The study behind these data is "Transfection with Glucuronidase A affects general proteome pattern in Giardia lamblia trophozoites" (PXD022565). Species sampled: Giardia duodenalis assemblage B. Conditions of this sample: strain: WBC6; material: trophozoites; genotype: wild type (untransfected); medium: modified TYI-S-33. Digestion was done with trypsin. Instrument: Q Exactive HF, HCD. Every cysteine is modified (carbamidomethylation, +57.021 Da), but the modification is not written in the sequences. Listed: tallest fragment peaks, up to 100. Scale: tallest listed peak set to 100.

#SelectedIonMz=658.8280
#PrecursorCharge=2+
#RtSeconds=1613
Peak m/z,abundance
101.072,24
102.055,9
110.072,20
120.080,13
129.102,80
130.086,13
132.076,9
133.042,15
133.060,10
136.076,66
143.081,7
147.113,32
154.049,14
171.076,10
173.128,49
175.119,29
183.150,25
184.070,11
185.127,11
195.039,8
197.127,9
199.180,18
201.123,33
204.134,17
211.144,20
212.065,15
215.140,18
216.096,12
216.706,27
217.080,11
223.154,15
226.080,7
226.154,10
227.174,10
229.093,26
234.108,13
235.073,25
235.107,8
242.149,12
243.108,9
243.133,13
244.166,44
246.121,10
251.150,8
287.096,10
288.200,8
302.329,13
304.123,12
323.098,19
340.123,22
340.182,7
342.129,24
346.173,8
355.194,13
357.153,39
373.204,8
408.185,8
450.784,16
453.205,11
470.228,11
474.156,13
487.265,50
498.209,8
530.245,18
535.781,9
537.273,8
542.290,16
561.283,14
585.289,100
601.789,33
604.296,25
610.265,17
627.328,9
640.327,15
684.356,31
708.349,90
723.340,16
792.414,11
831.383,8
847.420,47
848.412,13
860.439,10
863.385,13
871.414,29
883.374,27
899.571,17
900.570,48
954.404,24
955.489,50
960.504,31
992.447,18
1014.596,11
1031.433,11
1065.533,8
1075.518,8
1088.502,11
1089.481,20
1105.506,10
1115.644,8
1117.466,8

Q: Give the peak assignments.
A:
ion	m/z
y1 +K	147.113
y2 +P	244.166
y3 +E	373.204
y5 +PD	585.289
y6 +V	684.356
y7 +Y	847.420
y8 +L	960.504
b2 +NN	229.093
b3 +Q	357.153
y1-H2O	129.102
y1-NH3	130.086
y2-H2O	226.154
y3-H2O	355.194
y9-H2O²⁺	535.781
b2-NH3	212.065
b3-NH3	340.123
b4-NH3	453.205
internal PDE	342.129
Imm-Q	101.072
Imm-E	102.055
Imm-Y	136.076

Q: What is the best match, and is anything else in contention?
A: NNQLYVPDEPK
Probability: 0.99

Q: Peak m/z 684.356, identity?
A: That peak, m/z 684.356, is y6: the last 6 residues (VPDEPK), charge 1+.

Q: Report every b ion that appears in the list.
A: b2 and b3.

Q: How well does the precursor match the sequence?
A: Error in ppm: +0.5 (calculated m/z 658.8277).

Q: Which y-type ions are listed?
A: y1, y2, y3, y5, y6, y7 and y8.